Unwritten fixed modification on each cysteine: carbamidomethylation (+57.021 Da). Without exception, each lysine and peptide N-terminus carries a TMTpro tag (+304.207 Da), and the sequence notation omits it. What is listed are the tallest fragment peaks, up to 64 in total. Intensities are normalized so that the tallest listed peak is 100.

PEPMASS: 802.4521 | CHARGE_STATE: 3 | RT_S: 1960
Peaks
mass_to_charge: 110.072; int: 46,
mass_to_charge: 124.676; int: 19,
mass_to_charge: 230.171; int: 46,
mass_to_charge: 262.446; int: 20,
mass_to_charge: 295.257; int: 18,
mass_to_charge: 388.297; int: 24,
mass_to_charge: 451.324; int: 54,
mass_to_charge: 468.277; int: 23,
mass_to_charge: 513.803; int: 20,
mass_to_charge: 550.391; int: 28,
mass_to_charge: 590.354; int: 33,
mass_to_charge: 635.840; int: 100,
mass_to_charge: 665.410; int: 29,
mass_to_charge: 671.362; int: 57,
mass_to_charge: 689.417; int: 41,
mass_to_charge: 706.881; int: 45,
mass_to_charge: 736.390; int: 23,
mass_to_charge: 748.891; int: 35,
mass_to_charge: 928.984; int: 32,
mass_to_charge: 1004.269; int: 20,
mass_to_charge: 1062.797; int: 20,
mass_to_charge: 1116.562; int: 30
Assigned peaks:
451.324  y1 +K
550.391  y2 +V
665.410  y3 +D
689.417  b3 +RDL
513.803  b6(2+) +LSH
635.840  b8(2+) +ED
671.362  b9(2+) +A
706.881  b10(2+) +A
748.891  b11-NH3(2+)
110.072  imm(H)
Possible identities:
1. RDLLSHEDAATLNDVK	secure, 99%
Formula: C91[13C]14H175N25[15N]4O34
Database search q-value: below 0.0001
From protein: Calcium uniporter protein, mitochondrial (Mcu, Q3UMR5)
Protein positions: 164-179
Taxon: Mus musculus
Neutral mass: 2404.334 Da
Residues whose order the peaks leave open: R1-L3, L4-H6, E7-D8, T11-N13

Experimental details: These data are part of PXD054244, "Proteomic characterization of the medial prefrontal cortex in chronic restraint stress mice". The sample derives from Mus musculus. Protein cleavage by trypsin. Data were collected on Orbitrap Fusion Lumos.